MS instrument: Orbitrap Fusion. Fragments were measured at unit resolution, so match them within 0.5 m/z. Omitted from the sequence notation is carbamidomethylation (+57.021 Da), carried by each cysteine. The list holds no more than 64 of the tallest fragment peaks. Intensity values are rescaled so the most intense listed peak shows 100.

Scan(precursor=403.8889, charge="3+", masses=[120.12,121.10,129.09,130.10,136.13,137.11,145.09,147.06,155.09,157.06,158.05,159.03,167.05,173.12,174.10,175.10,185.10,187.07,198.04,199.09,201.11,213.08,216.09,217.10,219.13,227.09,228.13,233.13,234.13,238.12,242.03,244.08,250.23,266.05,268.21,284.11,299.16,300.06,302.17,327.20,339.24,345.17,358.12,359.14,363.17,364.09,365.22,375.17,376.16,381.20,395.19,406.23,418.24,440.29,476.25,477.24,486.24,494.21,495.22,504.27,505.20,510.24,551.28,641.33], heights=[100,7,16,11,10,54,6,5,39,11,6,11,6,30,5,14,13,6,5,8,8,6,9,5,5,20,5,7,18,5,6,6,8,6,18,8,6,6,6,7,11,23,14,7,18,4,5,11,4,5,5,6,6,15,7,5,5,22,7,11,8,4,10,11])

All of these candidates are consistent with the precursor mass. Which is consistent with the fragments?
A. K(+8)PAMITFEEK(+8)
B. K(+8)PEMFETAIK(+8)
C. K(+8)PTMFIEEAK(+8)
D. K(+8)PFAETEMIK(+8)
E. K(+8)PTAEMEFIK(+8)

Candidate B.

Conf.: 0.99
Fragment annotation: imm. F at 120.12; y1-H2O at 137.11; y1 at 155.09; b3-H2O at 345.17; b4 at 494.21; y2 at 268.21; b3 at 363.17; b2 at 234.13; y4 at 440.29; b5 at 641.33; y3 at 339.24; y5-H2O at 551.28; b2-H2O at 216.09; b4 13C at 495.22; b4-H2O at 476.25; b3 13C at 364.09